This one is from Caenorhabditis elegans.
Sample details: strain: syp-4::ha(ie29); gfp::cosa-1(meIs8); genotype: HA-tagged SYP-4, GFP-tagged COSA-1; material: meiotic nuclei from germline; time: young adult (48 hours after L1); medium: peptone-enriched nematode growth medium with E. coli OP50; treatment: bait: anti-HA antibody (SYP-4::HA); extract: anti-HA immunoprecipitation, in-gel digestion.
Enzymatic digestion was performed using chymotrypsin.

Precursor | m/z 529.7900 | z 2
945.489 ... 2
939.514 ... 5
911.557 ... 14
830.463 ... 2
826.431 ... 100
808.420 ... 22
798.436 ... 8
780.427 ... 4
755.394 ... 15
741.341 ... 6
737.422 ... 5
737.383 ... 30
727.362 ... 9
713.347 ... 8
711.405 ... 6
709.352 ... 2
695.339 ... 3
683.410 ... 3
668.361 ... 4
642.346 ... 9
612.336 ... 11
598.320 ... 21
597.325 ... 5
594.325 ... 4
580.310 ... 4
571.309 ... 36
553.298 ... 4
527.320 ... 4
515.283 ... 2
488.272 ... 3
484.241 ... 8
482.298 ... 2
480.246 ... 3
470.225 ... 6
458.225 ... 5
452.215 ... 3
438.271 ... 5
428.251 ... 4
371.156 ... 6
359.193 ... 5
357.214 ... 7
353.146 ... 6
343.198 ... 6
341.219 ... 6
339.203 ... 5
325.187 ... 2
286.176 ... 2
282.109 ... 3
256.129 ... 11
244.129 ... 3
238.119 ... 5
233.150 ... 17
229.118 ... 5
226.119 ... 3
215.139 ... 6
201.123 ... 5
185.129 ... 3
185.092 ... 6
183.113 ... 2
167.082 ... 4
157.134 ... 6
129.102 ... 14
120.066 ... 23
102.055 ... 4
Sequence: LDKVDPSAIT 99%
PTMs: none
Calculated monoisotopic mass: 1057.5655 Da
Mass error: -0.1 ppm
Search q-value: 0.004
Protein's organism: Caenorhabditis elegans
Peak labels: y1-H2O (102.055); y1 (120.066); int AI-CO (157.134); int PS-H2O (167.082); int PS (185.092); int AI (185.129); a2 (201.123); y2-H2O (215.139); b2 (229.118); y2 (233.150); int PSA-H2O (238.119); int DK (244.129); int PSA (256.129); y3-H2O (286.176); b3-H2O (339.203); int DKV (343.198); b3 (357.214); int DPSA (371.156); b4-H2O (438.271); int DKVD (458.225); y5 (488.272); b5-H2O (553.298); b5 (571.309); b6 (668.361); b7-H2O (737.383); b7 (755.394); a8 (798.436); b8-H2O (808.420); b8 (826.431); y8 (830.463); b9 (939.514); y9 (945.489)